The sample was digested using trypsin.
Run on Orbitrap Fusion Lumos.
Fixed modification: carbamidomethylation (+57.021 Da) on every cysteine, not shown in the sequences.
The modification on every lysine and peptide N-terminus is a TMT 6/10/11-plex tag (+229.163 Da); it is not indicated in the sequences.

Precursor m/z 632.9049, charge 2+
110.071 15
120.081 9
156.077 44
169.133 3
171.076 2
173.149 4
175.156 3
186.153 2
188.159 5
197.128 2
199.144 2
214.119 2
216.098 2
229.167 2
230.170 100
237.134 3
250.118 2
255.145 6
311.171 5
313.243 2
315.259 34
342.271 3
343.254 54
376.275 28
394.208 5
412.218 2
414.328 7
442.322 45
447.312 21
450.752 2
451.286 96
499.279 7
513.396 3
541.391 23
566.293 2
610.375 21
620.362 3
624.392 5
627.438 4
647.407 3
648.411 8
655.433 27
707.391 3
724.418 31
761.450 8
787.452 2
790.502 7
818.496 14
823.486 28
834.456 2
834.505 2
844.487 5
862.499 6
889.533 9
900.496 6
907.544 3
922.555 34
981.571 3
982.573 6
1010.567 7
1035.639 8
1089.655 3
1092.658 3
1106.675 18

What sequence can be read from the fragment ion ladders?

The precursor at m/z 632.9049 with charge 2+ has a neutral mass of 1263.795 Da.

Start at 19.018 (water plus a proton) and follow the y series from the C-terminus:
y1 376.275: +357.257 = K(+229.16)
y2 447.312: +71.037 = A
y3 610.375: +163.063 = Y
y4 724.418: +114.043 = N
y5 823.486: +99.068 = V
y6 922.555: +99.069 = V
Subtracting the last y ion from MH+: 342.25 = L/I with the terminal +229.16

b series, N-terminal residue first, counted from a proton (1.007):
b1 343.254: +342.247 = L/I with the terminal +229.16
b2 442.322: +99.068 = V
b3 541.391: +99.069 = V
b4 655.433: +114.042 = N
b5 818.496: +163.063 = Y
b6 889.533: +71.037 = A
Difference between MH+ less water and the last b ion: 357.26 = K(+229.16)

The peptide in the match is IVVNYAK, at 1263.796 Da by calculation. Note that the steps do not separate L from I.

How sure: firm, 99%
Interpreted peaks: {"int. VV": 199.144, "int. VN": 214.119, "whole tag": 230.170, "a1": 315.259, "b1": 343.254, "y1": 376.275, "a2": 414.328, "b2": 442.322, "y2": 447.312, "a3": 513.396, "b3": 541.391, "y3": 610.375, "precursor-NH3²⁺": 624.392, "a4": 627.438, "b4": 655.433, "y4-NH3": 707.391, "y4": 724.418, "a5": 790.502, "b5": 818.496, "y5": 823.486, "b6": 889.533, "y6": 922.555}